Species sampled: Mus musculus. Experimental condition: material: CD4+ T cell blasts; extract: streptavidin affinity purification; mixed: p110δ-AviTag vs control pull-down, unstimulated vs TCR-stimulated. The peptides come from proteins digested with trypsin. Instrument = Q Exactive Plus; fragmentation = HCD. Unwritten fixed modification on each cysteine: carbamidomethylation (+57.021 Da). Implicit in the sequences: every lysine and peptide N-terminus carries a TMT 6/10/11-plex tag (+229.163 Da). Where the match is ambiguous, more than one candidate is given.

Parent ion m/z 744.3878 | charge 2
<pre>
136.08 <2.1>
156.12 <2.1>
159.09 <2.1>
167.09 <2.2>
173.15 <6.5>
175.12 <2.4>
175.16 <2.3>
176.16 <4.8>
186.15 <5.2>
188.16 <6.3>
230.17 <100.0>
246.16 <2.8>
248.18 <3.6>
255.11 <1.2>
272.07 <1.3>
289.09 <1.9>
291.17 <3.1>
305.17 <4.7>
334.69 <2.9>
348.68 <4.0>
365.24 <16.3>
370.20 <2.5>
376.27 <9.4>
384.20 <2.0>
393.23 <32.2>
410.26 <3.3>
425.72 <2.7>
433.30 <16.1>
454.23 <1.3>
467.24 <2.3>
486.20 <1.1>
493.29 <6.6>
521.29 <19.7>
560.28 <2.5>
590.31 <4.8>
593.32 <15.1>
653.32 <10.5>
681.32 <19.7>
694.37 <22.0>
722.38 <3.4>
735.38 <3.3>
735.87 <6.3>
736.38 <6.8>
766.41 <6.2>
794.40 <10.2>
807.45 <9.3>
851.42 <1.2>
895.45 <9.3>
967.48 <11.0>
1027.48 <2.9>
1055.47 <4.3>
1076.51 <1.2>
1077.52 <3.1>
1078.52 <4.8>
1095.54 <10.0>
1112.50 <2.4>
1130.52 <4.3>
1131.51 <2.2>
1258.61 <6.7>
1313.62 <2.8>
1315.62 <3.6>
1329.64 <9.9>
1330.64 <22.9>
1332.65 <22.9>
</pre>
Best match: YQCLTCGK - firm, 99%
Modifications: only the fixed ones; Formula: C58[13C]8H108N14[15N]2O18S2; Calculated monoisotopic mass: 1486.7678 Da; Error: -4.5 ppm; Intensity explained: 69%; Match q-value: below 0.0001; Organism: Mus musculus; Neutral mass: 1486.761 Da
Ion assignments: 376.27 -> y1, 433.30 -> y2, 593.32 -> y3, 694.37 -> y4, 807.45 -> y5, 967.48 -> y6, 1095.54 -> y7, 393.23 -> b1, 521.29 -> b2, 681.32 -> b3, 794.40 -> b4, 895.45 -> b5, 1055.47 -> b6, 1112.50 -> b7, 1078.52 -> y7-NH3, 365.24 -> a1, 493.29 -> a2, 653.32 -> a3, 766.41 -> a4, 1027.48 -> a6, 735.38 -> precursor-H2O 2+, 735.87 -> precursor-NH3 2+, 289.09 -> int QC, 136.08 -> imm Y, 230.17 -> whole tag, 736.38 -> precursor-NH3 2+ isotope